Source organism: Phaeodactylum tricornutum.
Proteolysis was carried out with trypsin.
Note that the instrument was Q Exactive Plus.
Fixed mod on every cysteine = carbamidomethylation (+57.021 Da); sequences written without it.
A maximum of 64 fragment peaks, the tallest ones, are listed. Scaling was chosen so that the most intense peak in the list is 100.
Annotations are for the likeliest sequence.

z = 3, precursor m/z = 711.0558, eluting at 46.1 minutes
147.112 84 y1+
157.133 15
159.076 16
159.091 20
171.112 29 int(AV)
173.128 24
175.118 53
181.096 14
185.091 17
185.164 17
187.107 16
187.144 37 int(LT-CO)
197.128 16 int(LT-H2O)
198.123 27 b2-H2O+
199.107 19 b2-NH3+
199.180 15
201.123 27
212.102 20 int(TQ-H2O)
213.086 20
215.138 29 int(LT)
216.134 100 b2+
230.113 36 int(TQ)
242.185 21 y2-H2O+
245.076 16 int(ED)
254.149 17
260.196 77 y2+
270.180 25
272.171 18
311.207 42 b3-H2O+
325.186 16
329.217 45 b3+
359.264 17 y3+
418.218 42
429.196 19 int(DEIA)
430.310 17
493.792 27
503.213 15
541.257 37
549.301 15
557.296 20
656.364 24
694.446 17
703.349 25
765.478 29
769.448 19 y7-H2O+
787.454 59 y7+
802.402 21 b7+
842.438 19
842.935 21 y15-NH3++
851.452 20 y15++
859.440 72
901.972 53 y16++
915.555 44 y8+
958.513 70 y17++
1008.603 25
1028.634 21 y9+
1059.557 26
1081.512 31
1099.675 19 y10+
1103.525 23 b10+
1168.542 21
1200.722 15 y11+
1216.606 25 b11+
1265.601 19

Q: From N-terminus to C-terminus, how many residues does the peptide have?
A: It contains 19 residues.

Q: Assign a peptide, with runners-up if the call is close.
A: SKLTQEDETALKDEIAVLK
P(correct): 0.99

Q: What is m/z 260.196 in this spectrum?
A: mz=260.196; ion=y2+; description=the last 2 residues (LK), charge 1+

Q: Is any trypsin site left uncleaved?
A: n = 2; after K2 and K12.

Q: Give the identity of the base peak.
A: The ion b2+ gives the peak at m/z 216.134; it corresponds to the first 2 residues (SK), charge 1+.

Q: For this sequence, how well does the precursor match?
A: The calculated m/z is 711.0546, so the error is +1.7 ppm.